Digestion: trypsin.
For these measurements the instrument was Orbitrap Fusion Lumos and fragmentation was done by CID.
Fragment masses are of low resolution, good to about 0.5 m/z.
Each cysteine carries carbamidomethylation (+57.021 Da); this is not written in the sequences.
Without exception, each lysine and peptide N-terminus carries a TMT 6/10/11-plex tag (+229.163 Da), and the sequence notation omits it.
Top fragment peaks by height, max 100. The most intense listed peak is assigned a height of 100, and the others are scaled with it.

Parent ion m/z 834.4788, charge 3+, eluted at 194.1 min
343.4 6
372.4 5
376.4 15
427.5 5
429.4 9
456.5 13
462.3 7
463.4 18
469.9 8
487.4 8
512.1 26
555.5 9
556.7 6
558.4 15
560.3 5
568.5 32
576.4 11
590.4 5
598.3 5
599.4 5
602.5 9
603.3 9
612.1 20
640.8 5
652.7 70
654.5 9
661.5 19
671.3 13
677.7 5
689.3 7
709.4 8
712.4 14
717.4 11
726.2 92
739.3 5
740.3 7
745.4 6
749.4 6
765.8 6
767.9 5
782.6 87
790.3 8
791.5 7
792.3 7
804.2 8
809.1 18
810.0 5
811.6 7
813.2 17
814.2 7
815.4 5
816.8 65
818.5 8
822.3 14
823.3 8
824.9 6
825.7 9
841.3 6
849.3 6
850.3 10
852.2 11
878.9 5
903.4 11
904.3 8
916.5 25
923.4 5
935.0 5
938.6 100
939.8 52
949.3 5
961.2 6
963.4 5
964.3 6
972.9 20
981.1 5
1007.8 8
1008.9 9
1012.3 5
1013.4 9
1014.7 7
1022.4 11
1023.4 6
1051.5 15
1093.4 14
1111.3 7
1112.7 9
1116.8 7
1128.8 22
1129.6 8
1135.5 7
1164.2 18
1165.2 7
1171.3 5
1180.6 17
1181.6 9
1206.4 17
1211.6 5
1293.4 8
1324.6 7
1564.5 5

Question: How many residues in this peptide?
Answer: Its length is 23 residues.

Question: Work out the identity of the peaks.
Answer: 487.4 [y4], 558.4 [y5 +A], 671.3 [y6 +L], 841.3 [y8 +GL], 938.6 [y9 +P], 469.9 [y9^2+], 1051.5 [y10 +L], 1180.6 [y11 +E], 740.3 [y14^2+ +LSV], 790.3 [y15^2+ +V], 818.5 [y16^2+ +G], 598.3 [b4], 712.4 [b5 +N], 923.4 [b8 +PGG], 1022.4 [b9 +V], 1135.5 [b10 +L], 568.5 [b10^2+], 612.1 [b11^2+ +S], 661.5 [b12^2+ +V], 726.2 [b13^2+ +E], 782.6 [b14^2+ +L], 916.5 [b17^2+ +PGL], 972.9 [b18^2+ +L], 1128.8 [b21^2+ +AQL], 1164.2 [b22^2+ +A], 849.3 [b7-NH3], 652.7 [b12-H2O^2+], 1023.4 [b9 M+1], 1181.6 [y11 M+1]

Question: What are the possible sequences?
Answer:
* AAPENPGGVLSVELPGLLAQLAR (prob. 0.99)